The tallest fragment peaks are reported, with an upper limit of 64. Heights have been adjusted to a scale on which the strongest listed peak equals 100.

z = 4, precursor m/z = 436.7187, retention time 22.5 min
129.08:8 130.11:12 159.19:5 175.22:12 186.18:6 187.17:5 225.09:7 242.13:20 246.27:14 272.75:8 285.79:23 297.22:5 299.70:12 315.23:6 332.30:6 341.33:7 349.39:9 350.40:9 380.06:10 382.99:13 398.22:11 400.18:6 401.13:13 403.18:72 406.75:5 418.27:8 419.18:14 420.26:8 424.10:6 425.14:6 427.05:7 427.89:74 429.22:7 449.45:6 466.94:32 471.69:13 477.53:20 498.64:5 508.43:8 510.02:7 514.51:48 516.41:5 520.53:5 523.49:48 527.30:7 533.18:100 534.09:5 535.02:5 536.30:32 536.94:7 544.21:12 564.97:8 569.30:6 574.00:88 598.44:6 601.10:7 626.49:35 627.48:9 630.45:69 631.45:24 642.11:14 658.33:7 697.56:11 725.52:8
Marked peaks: y3 (332.30), y5 (544.21), y5 2+ (272.75), y7 (658.33), y8 2+ (398.22), y9 2+ (466.94), y10 2+ (523.49), y10 3+ (349.39), y11 2+ (574.00), y11 3+ (382.99), y13 3+ (477.53), b2 (186.18), b5 (598.44), b5 2+ (299.70), b11 3+ (401.13), y1-H2O (129.08), y1-NH3 (130.11), y4-H2O (429.22), y11-H2O 2+ (564.97), b3-H2O (297.22), immonium W (159.19)
Peptide call: GKEPWTLHHGGPDNAK
Estimated probability: 0.99
Modifications: none
Calculated monoisotopic mass: 1742.8489 Da
Matched intensity: 31%
Backbone bonds with an ion: 9 of 15
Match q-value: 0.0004
Residues the ladder does not order: G1-K2, P4-W5, P12-D13, N14-K16

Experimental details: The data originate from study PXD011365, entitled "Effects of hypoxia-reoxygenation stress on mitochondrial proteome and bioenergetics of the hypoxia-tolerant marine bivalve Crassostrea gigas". Source organism: Magallana gigas. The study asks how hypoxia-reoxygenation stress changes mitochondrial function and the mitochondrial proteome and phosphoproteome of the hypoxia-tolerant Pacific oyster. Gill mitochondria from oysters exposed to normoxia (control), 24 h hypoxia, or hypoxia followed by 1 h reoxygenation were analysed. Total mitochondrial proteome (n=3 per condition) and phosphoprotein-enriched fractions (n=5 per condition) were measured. Sample details: material: gill mitochondria. Digestion enzyme: trypsin. These are CID spectra. Expect fragment mass errors of up to 0.5 m/z.